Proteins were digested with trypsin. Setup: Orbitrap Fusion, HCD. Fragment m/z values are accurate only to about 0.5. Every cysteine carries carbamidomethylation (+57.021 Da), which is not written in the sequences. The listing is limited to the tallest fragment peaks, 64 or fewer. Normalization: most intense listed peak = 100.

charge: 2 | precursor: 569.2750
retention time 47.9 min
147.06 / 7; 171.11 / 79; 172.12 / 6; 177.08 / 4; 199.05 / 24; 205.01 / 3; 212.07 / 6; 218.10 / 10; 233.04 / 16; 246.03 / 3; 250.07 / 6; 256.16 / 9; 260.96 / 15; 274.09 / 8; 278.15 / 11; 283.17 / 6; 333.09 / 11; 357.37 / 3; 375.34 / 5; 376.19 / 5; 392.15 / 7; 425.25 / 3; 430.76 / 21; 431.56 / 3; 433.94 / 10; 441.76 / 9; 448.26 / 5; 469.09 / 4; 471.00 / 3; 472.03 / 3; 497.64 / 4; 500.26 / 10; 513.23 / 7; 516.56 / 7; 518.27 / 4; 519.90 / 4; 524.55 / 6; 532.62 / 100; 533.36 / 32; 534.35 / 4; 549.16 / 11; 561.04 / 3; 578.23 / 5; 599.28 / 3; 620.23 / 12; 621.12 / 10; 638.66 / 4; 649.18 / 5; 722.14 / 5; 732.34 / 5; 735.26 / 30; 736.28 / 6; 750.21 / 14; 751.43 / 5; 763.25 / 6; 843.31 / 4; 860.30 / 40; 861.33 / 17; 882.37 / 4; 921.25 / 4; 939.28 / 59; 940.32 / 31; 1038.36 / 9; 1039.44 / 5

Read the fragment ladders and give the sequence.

In neutral form, the 2+ precursor at m/z 569.2750 has a mass of 1136.535 Da.

y ladder (C-terminus first), start = water + proton (19.018):
y1 147.06: +128.04 = K/Q
y2 218.10: +71.04 = A
y3 333.09: +114.99 = D
y4 448.26: +115.17 = D
y5 549.16: +100.90 = T
y6 620.23: +71.07 = A
y7 735.26: +115.03 = D
y8 882.37: +147.11 = F
y9 939.28: +56.91 = G
y10 1038.36: +99.08 = V
Step from the last y ion to MH+: 99.18 = V

We read the b series from the N-terminus, starting from a proton (1.007):
b2 199.05: +198.04 = maybe P + T, or V + V; order not shown
b3 256.16: +57.11 = G
b5 518.27: +262.11 = maybe D + F, or D + M(+15.99), or M + M, or V + Y; order not shown

The matched peptide is VVGFDATDDAK, calculated mass 1136.535 Da. Note that the steps do not separate K from Q.

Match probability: 99%
Peak assignments: 171.11 [a2]; 939.28 [y9]; 940.32 [y9 isotope]; 735.26 [y7]; 199.05 [b2]; 620.23 [y6]; 333.09 [y3]; 549.16 [y5]; 218.10 [y2]; 500.26 [b5-H2O]; 256.16 [b3]; 441.76 [y8²⁺]; 1038.36 [y10]; 147.06 [y1]; 736.28 [y7 isotope]; 1039.44 [y10 isotope]; 448.26 [y4]; 518.27 [b5]; 882.37 [y8]; 921.25 [y9-H2O]